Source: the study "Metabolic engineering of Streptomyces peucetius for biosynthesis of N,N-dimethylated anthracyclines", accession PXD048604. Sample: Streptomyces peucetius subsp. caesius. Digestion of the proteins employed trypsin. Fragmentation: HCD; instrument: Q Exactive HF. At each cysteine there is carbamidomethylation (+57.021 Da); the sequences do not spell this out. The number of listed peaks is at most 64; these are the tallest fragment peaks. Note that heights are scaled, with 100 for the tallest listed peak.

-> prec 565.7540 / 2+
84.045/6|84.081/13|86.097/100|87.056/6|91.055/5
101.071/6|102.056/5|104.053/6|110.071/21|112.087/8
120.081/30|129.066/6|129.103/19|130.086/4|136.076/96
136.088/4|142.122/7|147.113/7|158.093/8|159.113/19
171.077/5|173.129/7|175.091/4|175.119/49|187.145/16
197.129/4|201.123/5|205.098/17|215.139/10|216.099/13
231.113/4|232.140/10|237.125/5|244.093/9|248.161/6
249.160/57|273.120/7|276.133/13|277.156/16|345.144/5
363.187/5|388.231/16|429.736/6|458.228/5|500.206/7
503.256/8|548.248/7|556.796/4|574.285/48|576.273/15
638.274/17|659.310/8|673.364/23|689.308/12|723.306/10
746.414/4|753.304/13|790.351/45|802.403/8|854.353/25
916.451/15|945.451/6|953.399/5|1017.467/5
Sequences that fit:
1. IYTDGGM[Oxidation]MAR | uncertain, 60%
2. IYTDGGMM[Oxidation]AR | outside chance, 30%
Source protein: Amidohydrolase (OGH68_30865, A0ABY6IHP6)
Protein positions: 279-288
Measured neutral mass: 1129.493 Da
Peak labels, assuming the first:
86.10 immonium L/I
104.05 immonium M
112.09 immonium R-NH3
136.08 immonium Y
158.09 y(1)-NH3
175.12 y(1)
249.16 a(2)
277.16 b(2)
500.21 y(9)-H2O 2+
638.27 y(6)
689.31 y(7)-CH4SO
753.30 y(7)
790.35 y(8)-CH4SO
854.35 y(8)
Probably co-isolated: ITNEVADVNR, charge 2, m/z 565.79; its peaks: b(2) 215.14, y(3) 388.23, b(4) 458.23, y(4) 503.26, y(6) 673.36, y(7) 802.40, y(8) 916.45